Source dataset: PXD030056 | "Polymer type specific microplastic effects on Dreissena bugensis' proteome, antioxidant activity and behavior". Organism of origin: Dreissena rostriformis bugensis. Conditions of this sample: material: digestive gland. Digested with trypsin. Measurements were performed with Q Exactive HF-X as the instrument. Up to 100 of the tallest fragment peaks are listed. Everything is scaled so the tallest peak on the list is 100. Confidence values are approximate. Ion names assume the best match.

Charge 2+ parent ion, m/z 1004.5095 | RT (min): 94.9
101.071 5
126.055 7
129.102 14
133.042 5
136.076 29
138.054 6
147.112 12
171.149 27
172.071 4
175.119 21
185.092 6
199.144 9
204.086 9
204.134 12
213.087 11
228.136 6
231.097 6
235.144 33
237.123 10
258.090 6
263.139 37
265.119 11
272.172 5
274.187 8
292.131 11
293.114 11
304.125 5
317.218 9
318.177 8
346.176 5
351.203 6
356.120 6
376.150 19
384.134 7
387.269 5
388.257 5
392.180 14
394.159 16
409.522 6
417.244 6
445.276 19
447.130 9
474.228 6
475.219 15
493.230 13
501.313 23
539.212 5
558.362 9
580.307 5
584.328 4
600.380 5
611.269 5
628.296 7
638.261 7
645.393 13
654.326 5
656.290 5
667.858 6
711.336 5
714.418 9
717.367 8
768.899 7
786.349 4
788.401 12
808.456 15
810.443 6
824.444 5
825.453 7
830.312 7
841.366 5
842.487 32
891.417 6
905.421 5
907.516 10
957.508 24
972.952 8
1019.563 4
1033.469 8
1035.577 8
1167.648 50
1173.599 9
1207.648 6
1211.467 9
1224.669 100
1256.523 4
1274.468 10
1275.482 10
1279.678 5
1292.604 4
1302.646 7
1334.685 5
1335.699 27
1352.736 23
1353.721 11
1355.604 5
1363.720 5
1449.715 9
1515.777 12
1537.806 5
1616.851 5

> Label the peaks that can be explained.
- Imm-Q, 101.071
- Imm-Y, 136.076
- y1+, 175.119
- int. ET-H2O, 213.087
- int. NL, 228.136
- int. ET, 231.097
- a2+, 235.144
- int. TY-CO, 237.123
- b2+, 263.139
- int. TY, 265.119
- y2+, 274.187
- int. YQ, 292.131
- int. YE, 293.114
- int. YET-H2O, 376.150
- y3+, 387.269
- b3+, 392.180
- int. YET, 394.159
- b4-H2O+, 475.219
- b4+, 493.230
- y4+, 501.313
- y10++, 584.328
- y5+, 600.380
- a5+, 628.296
- b5+, 656.290
- y12-H2O++, 667.858
- y6+, 714.418
- y7-NH3+, 825.453
- b7+, 841.366
- y7+, 842.487
- y8+, 957.508
- y10+, 1167.648
- y11-NH3+, 1207.648
- y11+, 1224.669
- y12-NH3+, 1335.699
- y12+, 1352.736
- y13+, 1515.777
- y14+, 1616.851

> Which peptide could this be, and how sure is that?
#1 VYETYQGPIDQNVNLVR - firm
Probably co-isolated: VVPDQM(+15.99)MSHGGTTDPC(+57.02)GSVQVYSIGALGK, 3+, precursor 1003.13. Ions: y1+ 147.112, b2+ 199.144, y2+ 204.134, y3+ 317.218, y4+ 388.257, y5+ 445.276, y6+ 558.362, y7+ 645.393, y8+ 808.456, y10+ 1035.577